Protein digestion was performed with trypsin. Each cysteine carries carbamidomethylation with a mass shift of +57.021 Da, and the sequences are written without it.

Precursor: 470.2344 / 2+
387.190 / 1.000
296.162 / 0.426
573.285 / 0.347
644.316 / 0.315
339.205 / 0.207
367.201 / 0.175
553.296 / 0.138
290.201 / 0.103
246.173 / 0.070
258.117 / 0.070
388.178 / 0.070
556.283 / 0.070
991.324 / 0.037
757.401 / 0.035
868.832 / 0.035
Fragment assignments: b3 at 296.162, a4 at 339.205, b4 at 367.201, y3 at 387.190, y4 at 573.285, y5 at 644.316, y6 at 757.401
Top hit: (-17.03)-QALAWPDR - near certain
Monoisotopic mass: 938.4610 Da; Explained intensity: 81%; Observed mass: 938.454 Da; Order not shown by the fragments: Q1-A2, P6-R8